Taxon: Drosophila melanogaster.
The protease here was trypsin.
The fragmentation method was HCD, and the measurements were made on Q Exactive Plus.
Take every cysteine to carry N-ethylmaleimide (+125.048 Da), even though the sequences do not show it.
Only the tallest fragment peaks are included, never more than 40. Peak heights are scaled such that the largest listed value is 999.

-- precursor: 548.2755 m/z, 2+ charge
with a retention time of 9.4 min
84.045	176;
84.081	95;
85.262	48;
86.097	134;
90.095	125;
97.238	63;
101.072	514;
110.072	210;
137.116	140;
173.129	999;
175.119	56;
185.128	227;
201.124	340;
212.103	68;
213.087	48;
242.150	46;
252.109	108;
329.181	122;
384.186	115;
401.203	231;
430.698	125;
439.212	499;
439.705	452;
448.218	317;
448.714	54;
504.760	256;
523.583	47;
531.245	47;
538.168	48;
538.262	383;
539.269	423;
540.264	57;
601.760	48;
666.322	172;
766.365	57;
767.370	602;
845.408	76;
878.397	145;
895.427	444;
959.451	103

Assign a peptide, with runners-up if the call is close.
SLQTQHSER(+10.01)
Confidence in the match: 99%

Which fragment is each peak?
y1 +R(+10.01) (185.128), y3 +SE (401.203), y4 +H (538.262), y5 +Q (666.322), y6 +T (767.370), y6^2 (384.186), y7 +Q (895.427), y7^2 (448.218), y8^2 +L (504.760), b2 +SL (201.124), b3 +Q (329.181), y7-NH3 (878.397), y7-H2O^2 (439.212), y7-NH3^2 (439.705), a2 (173.129), precursor-H2O^2 (539.269), int LQ (242.150), Imm-E-H2O (84.045), Imm-L/I (86.097), Imm-Q (101.072), Imm-H (110.072)

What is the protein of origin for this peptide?
GH01188p (Dmel\CG5886, Q9VBL3), residues 301 to 309.

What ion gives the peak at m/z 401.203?
m/z: 401.203 | Ion: y3 | Description: the last 3 residues (SER), charge 1+

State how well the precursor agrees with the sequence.
m/z (calc) = 548.2745; error = +1.9 ppm.

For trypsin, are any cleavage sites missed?
Zero missed sites.